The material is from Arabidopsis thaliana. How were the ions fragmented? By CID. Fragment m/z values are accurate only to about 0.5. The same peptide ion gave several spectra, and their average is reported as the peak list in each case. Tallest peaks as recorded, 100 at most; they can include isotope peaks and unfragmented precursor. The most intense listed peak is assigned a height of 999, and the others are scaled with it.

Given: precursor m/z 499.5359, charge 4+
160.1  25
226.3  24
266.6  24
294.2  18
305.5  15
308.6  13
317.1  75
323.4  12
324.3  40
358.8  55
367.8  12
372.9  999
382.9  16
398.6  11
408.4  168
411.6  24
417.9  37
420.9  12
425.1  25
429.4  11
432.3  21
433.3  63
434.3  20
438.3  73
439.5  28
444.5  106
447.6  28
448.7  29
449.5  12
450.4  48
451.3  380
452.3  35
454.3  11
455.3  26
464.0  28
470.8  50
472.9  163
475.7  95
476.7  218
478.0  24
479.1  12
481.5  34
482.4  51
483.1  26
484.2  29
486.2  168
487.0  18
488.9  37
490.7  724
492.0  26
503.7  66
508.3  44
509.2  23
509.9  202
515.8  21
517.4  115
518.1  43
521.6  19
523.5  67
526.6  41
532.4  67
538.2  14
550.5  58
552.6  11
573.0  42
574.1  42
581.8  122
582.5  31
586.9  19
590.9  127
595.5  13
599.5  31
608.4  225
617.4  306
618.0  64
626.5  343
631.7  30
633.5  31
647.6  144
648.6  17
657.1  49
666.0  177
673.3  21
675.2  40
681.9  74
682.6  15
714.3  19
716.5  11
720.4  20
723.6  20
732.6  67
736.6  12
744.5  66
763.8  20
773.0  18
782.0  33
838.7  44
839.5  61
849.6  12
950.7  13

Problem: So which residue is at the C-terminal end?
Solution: Lysine, i.e. K.

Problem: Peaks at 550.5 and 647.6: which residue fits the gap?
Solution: The gap amounts to 97.1; the matching residue is proline (P) at residue mass 97.1.

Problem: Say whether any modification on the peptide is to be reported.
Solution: Yes, the peptide carries an iTRAQ 8-plex tag on the N-terminus and an iTRAQ 8-plex tag on K13.

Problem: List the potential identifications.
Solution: [iTRAQ8plex]-QVTTDTTEAPPVK[iTRAQ8plex]
Assignment confidence: 0.99

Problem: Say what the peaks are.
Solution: y4 2+ = 372.9 | y5 2+ = 408.4 | y1 = 451.3 | y1 iso1 = 452.3 | y6 2+ = 472.9 | b6 2+ = 475.7 | b7-H2O 2+ = 517.4 | y7 2+ = 523.5 | y2 = 550.5 | y8 2+ = 574.1 | b8-H2O 2+ = 581.8 | b8 2+ = 590.9 | b9-H2O 2+ = 617.4 | b9 2+ = 626.5 | b3 = 633.5 | y3 = 647.6 | y3 iso1 = 648.6 | b10-H2O 2+ = 666.0 | y10 2+ = 681.9 | y11 2+ = 732.6 | y4 = 744.5 | y12 2+ = 782.0

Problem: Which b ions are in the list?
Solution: b3, b6, b8 and b9.

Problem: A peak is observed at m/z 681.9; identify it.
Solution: m/z 681.9: y10 2+, the last 10 residues (TDTTEAPPVK), charge 2+.